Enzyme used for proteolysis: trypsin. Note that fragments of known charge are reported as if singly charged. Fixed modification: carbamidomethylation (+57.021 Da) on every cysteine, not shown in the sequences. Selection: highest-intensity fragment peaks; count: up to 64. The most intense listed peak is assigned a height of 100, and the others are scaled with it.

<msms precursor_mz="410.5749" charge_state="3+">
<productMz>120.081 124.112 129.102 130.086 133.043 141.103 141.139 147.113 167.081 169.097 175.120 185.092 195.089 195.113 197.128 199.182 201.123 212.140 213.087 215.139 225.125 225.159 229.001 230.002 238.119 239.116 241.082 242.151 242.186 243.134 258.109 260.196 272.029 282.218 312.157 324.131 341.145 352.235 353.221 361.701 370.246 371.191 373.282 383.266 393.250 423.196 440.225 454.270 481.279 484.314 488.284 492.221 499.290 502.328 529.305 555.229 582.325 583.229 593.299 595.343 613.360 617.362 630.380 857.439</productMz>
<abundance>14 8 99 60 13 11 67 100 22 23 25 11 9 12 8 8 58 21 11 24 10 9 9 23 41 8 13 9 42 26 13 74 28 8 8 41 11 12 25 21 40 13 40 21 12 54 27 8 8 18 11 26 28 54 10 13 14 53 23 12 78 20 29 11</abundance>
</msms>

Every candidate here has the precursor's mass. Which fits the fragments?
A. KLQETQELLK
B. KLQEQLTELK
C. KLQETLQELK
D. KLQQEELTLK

The answer is KLQETQELLK, option A.

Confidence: firm
Peaks accounted for: 147.113 (y1), 260.196 (y2), 373.282 (y3), 502.328 (y4), 630.380 (y5), 242.186 (b2), 370.246 (b3), 499.290 (b4), 857.439 (b7), 129.102 (y1-H2O), 130.086 (y1-NH3), 484.314 (y4-H2O), 613.360 (y5-NH3), 225.159 (b2-NH3), 352.235 (b3-H2O), 353.221 (b3-NH3), 481.279 (b4-H2O), 582.325 (b5-H2O), 371.191 (internal LQE)